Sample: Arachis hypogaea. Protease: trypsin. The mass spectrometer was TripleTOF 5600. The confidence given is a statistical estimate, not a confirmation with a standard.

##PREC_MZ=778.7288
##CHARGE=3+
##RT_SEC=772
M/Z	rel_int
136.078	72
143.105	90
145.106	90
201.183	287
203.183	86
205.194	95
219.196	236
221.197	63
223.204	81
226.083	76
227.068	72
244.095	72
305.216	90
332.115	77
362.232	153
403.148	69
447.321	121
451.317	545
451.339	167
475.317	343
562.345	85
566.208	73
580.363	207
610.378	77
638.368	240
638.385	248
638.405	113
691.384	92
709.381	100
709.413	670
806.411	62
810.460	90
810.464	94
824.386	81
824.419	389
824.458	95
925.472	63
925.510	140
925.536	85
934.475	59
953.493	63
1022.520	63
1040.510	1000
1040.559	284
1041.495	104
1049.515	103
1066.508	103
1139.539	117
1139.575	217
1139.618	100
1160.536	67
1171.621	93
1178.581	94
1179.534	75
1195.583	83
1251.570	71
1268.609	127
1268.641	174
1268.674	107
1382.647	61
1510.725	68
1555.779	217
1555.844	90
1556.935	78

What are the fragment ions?
y1 +K[iTRAQ8plex] (451.317); y2 +E (580.363); y4 +DE (824.419); y7 +ENQ (1195.583); b1 +[iTRAQ8plex]-G (362.232); b2 +L (475.317); b3 +Y (638.385); b4 +A (709.413); b5 +T (810.464); b6 +D (925.510); b7 +D (1040.510); b8 +V (1139.575); b9 +E (1268.641); b10 +N (1382.647); b11 +Q (1510.725); y2-H2O (562.345); y3-H2O (691.384); y4-H2O (806.411); y5-H2O (934.475); y6-NH3 (1049.515); b7-H2O (1022.520); a2 (447.321); a3 (610.378); internal ATDD (403.148); imm(Y) (136.078)

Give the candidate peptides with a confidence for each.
{"[iTRAQ8plex]-GLYATDDVENQDEEK[iTRAQ8plex]": "99%"}

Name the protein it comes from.
FHA domain-containing protein (Ahy_A04g017432, A0A445DB03), residues 724 to 738 (not unique: other genes encoding it, 1).

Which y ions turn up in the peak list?
y1, y2, y4 and y7.

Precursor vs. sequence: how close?
We calculate m/z 778.7234, so the error is +6.9 ppm.